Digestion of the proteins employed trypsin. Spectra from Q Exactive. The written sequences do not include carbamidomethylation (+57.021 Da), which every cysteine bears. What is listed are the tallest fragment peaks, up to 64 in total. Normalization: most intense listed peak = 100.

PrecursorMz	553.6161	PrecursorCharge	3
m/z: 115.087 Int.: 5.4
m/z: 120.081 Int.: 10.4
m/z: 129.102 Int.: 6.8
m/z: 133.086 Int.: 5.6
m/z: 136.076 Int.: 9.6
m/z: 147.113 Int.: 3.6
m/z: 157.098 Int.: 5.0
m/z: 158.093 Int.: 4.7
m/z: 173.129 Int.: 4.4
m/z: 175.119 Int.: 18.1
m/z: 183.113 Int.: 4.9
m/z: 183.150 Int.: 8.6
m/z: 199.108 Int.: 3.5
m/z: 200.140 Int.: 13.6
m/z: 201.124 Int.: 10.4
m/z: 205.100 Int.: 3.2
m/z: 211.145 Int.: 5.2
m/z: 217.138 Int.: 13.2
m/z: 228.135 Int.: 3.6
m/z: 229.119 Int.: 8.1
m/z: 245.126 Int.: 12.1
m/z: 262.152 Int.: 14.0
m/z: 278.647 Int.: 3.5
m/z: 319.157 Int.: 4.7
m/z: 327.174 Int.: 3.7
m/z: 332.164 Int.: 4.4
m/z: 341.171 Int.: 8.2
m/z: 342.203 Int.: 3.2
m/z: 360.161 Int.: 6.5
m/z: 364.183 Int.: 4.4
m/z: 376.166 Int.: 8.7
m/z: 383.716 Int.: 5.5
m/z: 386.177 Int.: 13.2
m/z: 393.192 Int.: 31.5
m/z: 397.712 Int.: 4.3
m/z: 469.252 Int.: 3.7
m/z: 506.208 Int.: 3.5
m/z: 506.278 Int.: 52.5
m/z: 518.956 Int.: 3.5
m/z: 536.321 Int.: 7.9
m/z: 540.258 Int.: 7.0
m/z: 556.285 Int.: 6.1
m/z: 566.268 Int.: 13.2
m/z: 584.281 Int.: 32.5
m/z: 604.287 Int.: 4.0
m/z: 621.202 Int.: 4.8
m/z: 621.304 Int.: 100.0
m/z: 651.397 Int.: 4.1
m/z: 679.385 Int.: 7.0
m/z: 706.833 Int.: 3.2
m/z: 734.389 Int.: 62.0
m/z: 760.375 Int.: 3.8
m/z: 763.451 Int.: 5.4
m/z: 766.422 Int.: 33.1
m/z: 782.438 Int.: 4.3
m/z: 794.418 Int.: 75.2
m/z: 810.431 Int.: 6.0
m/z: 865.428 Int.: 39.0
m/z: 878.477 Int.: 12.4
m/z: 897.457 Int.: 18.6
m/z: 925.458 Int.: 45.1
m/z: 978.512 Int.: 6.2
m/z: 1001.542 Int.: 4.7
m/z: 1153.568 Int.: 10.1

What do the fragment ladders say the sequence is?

Precursor m/z = 553.6161, charge = 3+, neutral mass = 1657.826 Da.

y ladder, read from the C-terminal end, beginning with water plus a proton (19.018):
y1 175.119: +156.101 = R
y2 262.152: +87.033 = S
y3 393.192: +131.040 = M
y4 506.278: +113.086 = L/I
y5 621.304: +115.026 = D
y6 734.389: +113.085 = L/I
y7 865.428: +131.039 = M
y8 978.512: +113.084 = L/I
Last y ion to MH+: 680.32 = residues not identified by this step

From the N-terminus, the b series, with one proton (1.007) as its origin:
b? 386.177: +385.170 = residues not identified by this step
b? 584.281: +198.104 = possibly P + T
b? 794.418: +210.137 = possibly L/I + P
b? 925.458: +131.040 = M
b? 1153.568: +228.110 = possibly D + L/I, or E + V, or M + P

Across the two ladders, b 584.281 to the complement of y 978.512: 97.05 = P

These singly charged ions give only part of the sequence: (385.170 Da)(198.104 Da)PLMLDLMSR. L = Leu or Ile.

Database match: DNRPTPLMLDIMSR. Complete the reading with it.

Gap 385.170 -> DNR (385.171)
Gap 198.104 -> PT (198.100)
Calculated mass 1657.828 Da; observed 1657.826 Da.

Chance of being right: 99%
Assignments:
y1-NH3: 158.09
y1: 175.12
PL-CO internal: 183.15
PT internal: 199.11
LD-CO internal: 201.12
PL internal: 211.15
LD internal: 229.12
y2-NH3: 245.13
y2: 262.15
b6-H2O++: 332.16
b6++: 341.17
LDI internal: 342.20
MLD internal: 360.16
y3-NH3: 376.17
b3: 386.18
y3: 393.19
b7++: 397.71
NRPT internal: 469.25
y4: 506.28
a5: 556.29
b5-H2O: 566.27
b5: 584.28
y5: 621.30
y6: 734.39
a7: 766.42
b7: 794.42
y7: 865.43
a8: 897.46
b8: 925.46
y8: 978.51
b10: 1153.57